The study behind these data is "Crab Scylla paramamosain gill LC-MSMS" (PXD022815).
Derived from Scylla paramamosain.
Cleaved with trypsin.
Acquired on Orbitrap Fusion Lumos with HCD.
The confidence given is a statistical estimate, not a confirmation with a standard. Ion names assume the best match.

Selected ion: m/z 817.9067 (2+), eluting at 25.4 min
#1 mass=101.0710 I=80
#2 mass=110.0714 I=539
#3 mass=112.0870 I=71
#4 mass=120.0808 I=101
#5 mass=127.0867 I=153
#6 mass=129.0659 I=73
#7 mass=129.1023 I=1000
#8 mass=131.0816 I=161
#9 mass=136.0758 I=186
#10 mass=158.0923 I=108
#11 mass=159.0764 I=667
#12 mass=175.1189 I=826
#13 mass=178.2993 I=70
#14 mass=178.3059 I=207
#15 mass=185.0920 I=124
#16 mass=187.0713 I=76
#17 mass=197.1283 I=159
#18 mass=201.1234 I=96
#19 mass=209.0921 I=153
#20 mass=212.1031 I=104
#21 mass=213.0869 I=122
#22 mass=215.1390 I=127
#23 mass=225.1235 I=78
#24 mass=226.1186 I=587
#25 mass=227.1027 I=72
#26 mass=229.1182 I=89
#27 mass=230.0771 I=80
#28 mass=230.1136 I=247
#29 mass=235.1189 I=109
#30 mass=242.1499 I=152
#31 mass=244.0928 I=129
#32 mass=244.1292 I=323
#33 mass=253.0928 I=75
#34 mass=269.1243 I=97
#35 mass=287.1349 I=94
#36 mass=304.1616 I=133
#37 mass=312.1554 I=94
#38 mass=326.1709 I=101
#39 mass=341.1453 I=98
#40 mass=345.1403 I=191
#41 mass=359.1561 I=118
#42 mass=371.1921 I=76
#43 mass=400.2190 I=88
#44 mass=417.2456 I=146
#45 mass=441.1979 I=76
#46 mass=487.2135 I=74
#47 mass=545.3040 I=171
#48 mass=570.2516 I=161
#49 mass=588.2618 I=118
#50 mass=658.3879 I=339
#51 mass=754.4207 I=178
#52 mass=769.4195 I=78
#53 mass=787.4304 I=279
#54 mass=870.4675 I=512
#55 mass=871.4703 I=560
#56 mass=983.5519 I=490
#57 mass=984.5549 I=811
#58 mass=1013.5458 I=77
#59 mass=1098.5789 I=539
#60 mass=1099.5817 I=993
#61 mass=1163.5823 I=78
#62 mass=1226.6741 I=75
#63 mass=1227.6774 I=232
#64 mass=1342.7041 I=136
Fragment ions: 175.1189: y1, 304.1616: y2, 417.2456: y3, 545.3040: y4, 658.3879: y5, 787.4304: y6, 159.0764: b2, 230.1136: b3, 345.1403: b4, 588.2618: b6, 158.0923: y1-NH3, 287.1349: y2-NH3, 400.2190: y3-NH3, 769.4195: y6-H2O, 870.4675: y7-CH4SO, 983.5519: y8-CH4SO, 1098.5789: y9-CH4SO, 1226.6741: y10-CH4SO, 212.1031: b3-H2O, 570.2516: b6-H2O, 131.0816: a2, 244.0928: internal GAD, 359.1561: internal DKD, 371.1921: internal ELQ, 101.0710: Imm-Q, 112.0870: Imm-R-NH3, 871.4703: y7-CH4SO isotope
Call: TGADKDLM[+15.9949]ELQLER
Confidence: confident
Close rivals: -
Elemental formula: C67H115N19O26S
Monoisotopic mass: 1633.7981 Da
Precursor error: +0.4 ppm
Cleavages seen: 10 of 13
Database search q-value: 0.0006
Measured neutral mass: 1633.799 Da
Termini: one end was not made by the enzyme